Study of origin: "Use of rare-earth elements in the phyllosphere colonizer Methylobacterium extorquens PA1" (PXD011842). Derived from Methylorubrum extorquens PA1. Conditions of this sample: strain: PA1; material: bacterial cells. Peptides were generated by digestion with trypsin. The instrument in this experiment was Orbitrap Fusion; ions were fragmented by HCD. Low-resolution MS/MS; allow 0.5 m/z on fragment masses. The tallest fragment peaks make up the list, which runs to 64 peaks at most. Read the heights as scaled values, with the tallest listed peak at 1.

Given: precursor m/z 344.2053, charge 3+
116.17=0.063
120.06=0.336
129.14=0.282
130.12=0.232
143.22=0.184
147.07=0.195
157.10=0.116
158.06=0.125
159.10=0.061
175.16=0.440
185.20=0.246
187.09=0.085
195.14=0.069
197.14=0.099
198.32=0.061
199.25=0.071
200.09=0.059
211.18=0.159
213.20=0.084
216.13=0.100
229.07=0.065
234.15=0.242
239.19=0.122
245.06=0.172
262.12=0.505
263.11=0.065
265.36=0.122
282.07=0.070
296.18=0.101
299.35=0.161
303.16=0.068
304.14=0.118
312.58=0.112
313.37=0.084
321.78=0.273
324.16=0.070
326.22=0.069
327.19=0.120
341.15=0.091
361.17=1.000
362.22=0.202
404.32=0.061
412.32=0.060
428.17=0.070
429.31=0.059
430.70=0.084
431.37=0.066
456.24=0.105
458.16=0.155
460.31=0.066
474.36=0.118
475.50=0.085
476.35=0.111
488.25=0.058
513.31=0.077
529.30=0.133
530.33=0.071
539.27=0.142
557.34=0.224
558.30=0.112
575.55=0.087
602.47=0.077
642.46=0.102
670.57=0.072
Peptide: GLRETIVSR
How sure: very high
Competing matches: n/a
PTMs: none
Calculated monoisotopic mass: 1029.5931 Da
Precursor mass error: +0.9 ppm
Cleavages seen: 7 of 8
Precursor neutral mass: 1029.594 Da
Order taken from the database: G1-L2
Annotated peaks: a2 143.22, y1-H2O 157.10, y1-NH3 158.06, y1 175.16, y2 262.12, b3 327.19, y3 361.17, y3 M+1 362.22, y7++ 430.70, b4 456.24, y4 474.36, b5-H2O 539.27, b5 557.34